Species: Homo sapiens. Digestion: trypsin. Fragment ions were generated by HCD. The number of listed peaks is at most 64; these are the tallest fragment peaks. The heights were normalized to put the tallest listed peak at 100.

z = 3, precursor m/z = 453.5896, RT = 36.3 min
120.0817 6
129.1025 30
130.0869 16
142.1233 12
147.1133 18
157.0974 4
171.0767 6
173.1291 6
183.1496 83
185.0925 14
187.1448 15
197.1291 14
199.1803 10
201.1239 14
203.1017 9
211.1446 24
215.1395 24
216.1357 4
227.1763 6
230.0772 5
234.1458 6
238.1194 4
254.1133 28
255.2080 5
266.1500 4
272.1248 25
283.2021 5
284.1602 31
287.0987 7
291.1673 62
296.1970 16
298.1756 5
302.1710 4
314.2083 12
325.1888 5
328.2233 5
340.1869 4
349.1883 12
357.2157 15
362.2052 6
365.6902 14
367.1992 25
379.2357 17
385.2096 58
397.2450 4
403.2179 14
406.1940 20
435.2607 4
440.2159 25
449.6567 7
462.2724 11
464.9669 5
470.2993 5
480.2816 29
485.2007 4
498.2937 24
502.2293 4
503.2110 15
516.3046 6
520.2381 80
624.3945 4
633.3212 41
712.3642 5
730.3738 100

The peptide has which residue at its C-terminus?
It is lysine (K).

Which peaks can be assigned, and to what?
147.1133 y_1 +K, 234.1458 y_2 +S, 291.1673 y_3 +G, 406.1940 y_4 +N(+0.98), 520.2381 y_5 +N, 633.3212 y_6 +I, 730.3738 y_7 +P, 365.6902 y_7(2+), 215.1395 b_2 +IT, 403.2179 b_4 +TS, 516.3046 b_5 +L, 129.1025 y_1-18, 130.0869 y_1-17, 216.1357 y_2-18, 502.2293 y_5-18, 503.2110 y_5-17, 712.3642 y_7-18, 197.1291 b_2-18, 298.1756 b_3-18, 385.2096 b_4-18, 498.2937 b_5-18, 187.1448 a_2, 173.1291 internal SL-28, 183.1496 internal LP-28, 185.0925 internal TT-18, 199.1803 internal LL-28, 201.1239 internal SL, 203.1017 internal TT, 211.1446 internal LP, 227.1763 internal LL, 230.0772 internal NN(+0.98), 284.1602 internal TSL-18, 287.0987 internal NN(+0.98)G, 296.1970 internal SLL-18, 302.1710 internal TSL, 314.2083 internal SLL, 325.1888 internal PIN, 440.2159 internal PINN(+0.98)

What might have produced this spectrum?
* ITTSLLPINN(+0.98)GSK, very high